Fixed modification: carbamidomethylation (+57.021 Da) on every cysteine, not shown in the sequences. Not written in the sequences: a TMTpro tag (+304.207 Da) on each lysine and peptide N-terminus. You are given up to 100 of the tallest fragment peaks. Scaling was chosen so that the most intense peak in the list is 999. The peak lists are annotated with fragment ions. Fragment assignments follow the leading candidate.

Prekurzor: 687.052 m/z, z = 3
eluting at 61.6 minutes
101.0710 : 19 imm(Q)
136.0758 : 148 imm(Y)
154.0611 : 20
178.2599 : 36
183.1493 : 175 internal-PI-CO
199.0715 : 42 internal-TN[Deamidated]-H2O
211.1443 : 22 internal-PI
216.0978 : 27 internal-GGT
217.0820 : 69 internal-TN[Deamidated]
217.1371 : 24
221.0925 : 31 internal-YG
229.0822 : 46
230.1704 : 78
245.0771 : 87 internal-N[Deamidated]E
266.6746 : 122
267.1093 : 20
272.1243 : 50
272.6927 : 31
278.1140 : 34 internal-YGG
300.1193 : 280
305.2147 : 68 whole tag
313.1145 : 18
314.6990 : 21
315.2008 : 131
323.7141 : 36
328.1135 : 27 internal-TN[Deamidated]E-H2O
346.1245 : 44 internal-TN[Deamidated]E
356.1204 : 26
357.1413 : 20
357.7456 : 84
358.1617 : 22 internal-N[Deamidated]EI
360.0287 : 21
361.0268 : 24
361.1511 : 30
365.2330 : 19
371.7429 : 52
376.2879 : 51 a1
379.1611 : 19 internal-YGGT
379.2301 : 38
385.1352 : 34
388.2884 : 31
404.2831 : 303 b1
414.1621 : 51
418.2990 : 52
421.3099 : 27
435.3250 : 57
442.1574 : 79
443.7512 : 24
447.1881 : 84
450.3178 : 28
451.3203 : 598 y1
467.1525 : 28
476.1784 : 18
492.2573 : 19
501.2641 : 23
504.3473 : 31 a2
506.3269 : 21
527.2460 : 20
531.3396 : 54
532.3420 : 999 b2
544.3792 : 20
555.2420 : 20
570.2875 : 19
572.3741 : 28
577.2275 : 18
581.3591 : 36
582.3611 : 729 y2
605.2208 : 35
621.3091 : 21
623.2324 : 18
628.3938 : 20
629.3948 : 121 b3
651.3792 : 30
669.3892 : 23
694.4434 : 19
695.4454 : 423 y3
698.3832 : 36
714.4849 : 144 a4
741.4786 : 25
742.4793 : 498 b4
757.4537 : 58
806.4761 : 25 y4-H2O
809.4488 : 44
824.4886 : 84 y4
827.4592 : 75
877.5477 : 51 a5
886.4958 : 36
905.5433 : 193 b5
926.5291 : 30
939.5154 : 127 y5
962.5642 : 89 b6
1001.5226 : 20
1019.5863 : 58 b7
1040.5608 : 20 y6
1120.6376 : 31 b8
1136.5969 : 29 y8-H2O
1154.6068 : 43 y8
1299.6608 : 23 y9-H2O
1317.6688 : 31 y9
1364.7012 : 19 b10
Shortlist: {"VQPIYGGTN[Deamidated]EIMK": "firm, 99%"}
PTMs: deamidation on N9
Monoisotopic mass: 2058.1317 Da
Explained intensity: 69%
Cleavages seen: 12 of 12
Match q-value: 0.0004
Order taken from the database: none

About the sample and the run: The sample is from Mus musculus. Heart tissue was minced, homogenized and lysed in 9 M urea, 50 mM Tris pH 8 with phosphatase and protease inhibitors. LC-MS/MS was run on an Orbitrap Fusion Lumos. The sample: material: heart. The protein sample was treated with trypsin for digestion. Acquired on Orbitrap Fusion Lumos with HCD.